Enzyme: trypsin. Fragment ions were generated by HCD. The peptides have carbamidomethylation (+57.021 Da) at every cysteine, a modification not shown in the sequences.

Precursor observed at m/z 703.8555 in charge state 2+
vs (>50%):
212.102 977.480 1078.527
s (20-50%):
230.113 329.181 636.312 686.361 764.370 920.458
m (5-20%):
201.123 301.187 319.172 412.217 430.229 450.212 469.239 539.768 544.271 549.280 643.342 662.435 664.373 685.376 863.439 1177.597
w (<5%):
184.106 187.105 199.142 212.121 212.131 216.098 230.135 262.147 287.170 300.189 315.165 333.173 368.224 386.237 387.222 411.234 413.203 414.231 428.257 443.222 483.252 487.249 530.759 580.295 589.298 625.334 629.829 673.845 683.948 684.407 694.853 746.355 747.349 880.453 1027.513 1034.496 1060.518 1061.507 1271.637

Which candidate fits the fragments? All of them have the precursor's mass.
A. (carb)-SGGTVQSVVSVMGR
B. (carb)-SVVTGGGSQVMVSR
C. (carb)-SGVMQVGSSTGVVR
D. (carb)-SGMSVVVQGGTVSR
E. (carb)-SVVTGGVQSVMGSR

E - (carb)-SVVTGGVQSVMGSR.

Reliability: 0.99
Labelled peaks:
- y11, 1078.527
- y10, 977.480
- b2-H2O, 212.102
- b2, 230.113
- b3, 329.181
- y7, 764.370
- y9, 920.458
- y6, 636.312
- b4, 430.229
- y4, 450.212
- y12, 1177.597
- b6, 544.271
- y3, 319.172
- a3, 301.187
- y8, 863.439
- VT internal, 201.123
- b5-H2O, 469.239
- b7, 643.342
- y5, 549.280
- y11++, 539.768
- b4-H2O, 412.217
- y12-H2O++, 580.295
- VQS internal, 315.165
- VVT internal, 300.189
- y7-H2O, 746.355
- y7-NH3, 747.349
- y11-NH3, 1061.507
- QS internal, 216.098
- y12++, 589.298
- y2, 262.147
- b5, 487.249
- y13-H2O++, 629.829
- VQSV internal, 414.231
- y11-H2O, 1060.518
- precursor-H2O++, 694.853
- b7-H2O, 625.334
- y11-H2O++, 530.759
- VV internal, 199.142